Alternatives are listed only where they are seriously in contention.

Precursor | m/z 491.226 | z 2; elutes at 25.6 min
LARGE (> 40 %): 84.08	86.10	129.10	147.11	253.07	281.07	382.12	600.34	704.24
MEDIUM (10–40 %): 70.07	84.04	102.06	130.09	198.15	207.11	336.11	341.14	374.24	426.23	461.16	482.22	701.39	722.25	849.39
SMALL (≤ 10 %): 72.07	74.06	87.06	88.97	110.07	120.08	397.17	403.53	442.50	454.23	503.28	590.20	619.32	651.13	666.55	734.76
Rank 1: C[Pyro-carbamidomethyl]HTPENLK 75%
Measured neutral mass: 980.437 Da
Labelled peaks: 70.07 imm P, 74.06 imm T, 84.04 imm E-H2O, 84.08 imm K-NH3, 86.10 imm L/I, 87.06 imm N, 102.06 imm E, 110.07 imm H, 129.10 y1-H2O, 130.09 y1-NH3, 147.11 y1, 253.07 a2, 281.07 b2, 341.14 internal PEN, 374.24 y3, 382.12 b3, 454.23 internal PENL, 461.16 b4-H2O, 482.22 p-H2O(2+), 503.28 y4, 590.20 b5-H2O, 600.34 y5, 701.39 y6, 704.24 b6-H2O, 722.25 b6

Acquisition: Sample source (organism): Schistosoma mansoni. Conditions of this sample: material: esophageal fragment of adult worm; time: adult, 45 days after mouse infection. Enzyme: trypsin. Analysis was carried out on Q Exactive HF.